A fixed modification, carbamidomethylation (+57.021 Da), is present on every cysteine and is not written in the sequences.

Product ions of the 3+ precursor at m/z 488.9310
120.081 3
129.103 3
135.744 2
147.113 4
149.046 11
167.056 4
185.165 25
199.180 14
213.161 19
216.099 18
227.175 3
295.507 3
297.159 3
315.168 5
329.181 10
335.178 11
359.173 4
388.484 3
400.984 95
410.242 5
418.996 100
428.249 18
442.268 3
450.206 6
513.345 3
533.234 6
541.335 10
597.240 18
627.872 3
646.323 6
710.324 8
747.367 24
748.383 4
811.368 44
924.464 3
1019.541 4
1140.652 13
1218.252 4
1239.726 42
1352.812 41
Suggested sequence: IVSQLLTLM[Oxidation]DGMK, probability 99%
Chemical formula: C63H113N15O20S2 | Matched intensity: 34% | Bond coverage: 9 of 12 | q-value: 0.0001 | Observed mass: 1463.771 Da | Residues the ladder does not order: I1-V2, S3-Q4, G11-M12
Annotated peaks:
120.081 3 ?
129.103 3 y1-H2O
135.744 2 ?
147.113 4 y1
149.046 11 ?
167.056 4 ?
185.165 25 a2
199.180 14 ?
213.161 19 b2
216.099 18 ?
227.175 3 ?
295.507 3 ?
297.159 3 internal VSQ-H2O
315.168 5 internal VSQ
329.181 10 internal SQL
335.178 11 y3
359.173 4 ?
388.484 3 ?
400.984 95 ?
410.242 5 b4-H2O
418.996 100 ?
428.249 18 b4
442.268 3 internal SQLL
450.206 6 y4
513.345 3 a5
533.234 6 ?
541.335 10 b5
597.240 18 y5
627.872 3 ?
646.323 6 y6-CH4SO
710.324 8 y6
747.367 24 ?
748.383 4 ?
811.368 44 y7
924.464 3 y8
1019.541 4 y9-H2O
1140.652 13 ?
1218.252 4 ?
1239.726 42 ?
1352.812 41 ?

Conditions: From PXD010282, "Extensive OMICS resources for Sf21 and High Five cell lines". Species listed for the study: Spodoptera frugiperda and Trichoplusia ni. Conditions of this sample: strain: High Five; material: cells; extract: tryptic peptides, high pH reversed-phase prefractionated; method: MaxQuant Andromeda peak list, HCD FTMS. Digested with trypsin. Multiply charged fragments may be listed at their singly charged m/z, since the data were charge-deconvoluted.